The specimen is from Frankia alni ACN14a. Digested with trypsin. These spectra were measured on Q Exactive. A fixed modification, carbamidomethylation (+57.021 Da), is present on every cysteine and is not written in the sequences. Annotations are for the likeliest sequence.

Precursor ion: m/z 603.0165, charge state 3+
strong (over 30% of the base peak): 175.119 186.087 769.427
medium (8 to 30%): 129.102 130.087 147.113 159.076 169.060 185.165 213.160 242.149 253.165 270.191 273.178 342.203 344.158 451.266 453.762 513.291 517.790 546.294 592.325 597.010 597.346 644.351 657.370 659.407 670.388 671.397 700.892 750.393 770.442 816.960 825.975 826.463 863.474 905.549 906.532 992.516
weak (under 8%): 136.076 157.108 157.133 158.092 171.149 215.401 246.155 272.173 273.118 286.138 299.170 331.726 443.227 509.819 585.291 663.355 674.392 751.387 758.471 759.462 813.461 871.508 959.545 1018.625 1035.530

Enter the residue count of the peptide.
Length: 16 residues.

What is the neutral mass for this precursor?
In daltons, 1806.028, from (m/z − 1.00728) × 3.

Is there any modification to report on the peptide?
No, nothing to report.

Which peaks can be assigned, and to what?
157.108 → y1-H2O
158.092 → y1-NH3
175.119 → y1
253.165 → b2-NH3
270.191 → b2
273.178 → y4 2+
286.138 → internal-GVE
451.266 → y8 2+
453.762 → b8 2+
517.790 → b10 2+
597.010 → prec-H2O 3+
597.346 → prec-NH3 3+
644.351 → y12 2+
657.370 → y5-NH3
674.392 → y5
700.892 → y13 2+
759.462 → b7-H2O
769.427 → y14 2+
813.461 → y7-NH3
816.960 → b15 2+
959.545 → b9-H2O

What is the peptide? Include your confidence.
IRHIGLSEAGVETIRR
Posterior probability: 99%
Probable co-eluting peptide: IVELSAGTMKR [z=2] - b2 213.160, b3 342.203, y5 592.325, y6 663.355, y7 750.393, y8 863.474, y9 992.516